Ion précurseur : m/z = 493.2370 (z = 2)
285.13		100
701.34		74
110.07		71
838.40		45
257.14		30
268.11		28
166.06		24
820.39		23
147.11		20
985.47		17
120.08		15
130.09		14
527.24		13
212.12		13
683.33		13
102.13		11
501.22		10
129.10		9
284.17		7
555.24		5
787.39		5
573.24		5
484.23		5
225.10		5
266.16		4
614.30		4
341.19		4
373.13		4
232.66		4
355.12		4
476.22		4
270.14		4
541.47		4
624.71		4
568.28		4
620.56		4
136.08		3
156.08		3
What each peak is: 147.11: y1+ | 284.17: y2+ | 341.19: y3+ | 501.22: y4+ | 614.30: y5+ | 701.34: y6+ | 838.40: y7+ | 285.13: b2+ | 129.10: y1-H2O+ | 130.09: y1-NH3+ | 266.16: y2-H2O+ | 683.33: y6-H2O+ | 820.39: y7-H2O+ | 257.14: a2+ | 484.23: precursor-H2O++ | 985.47: precursor+ | 225.10: internal-HS | 355.12: internal-C(+57.02)GH | 110.07: immonium H | 120.08: immonium F
Top candidate: FHSIC(+57.02)GHK (confidence 99%)
Modified residues: carbamidomethylation on C5
Chemical formula: C43H64N14O11S
Precursor error: -0.5 ppm
Matched intensity: 77%
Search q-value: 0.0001
From protein: Heterogeneous nuclear ribonucleoprotein A0,-like (hnrnpa0l, Q7ZU48)
Protein positions: 159-166
Organism: Danio rerio
Order taken from the database: none

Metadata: The sample analysed here came from Danio rerio. The sample: material: larval heads. Proteins were subjected to digestion with trypsin. The instrument was Q Exactive. Fragment peaks have been charge-reduced to 1+ wherever their charge could be determined.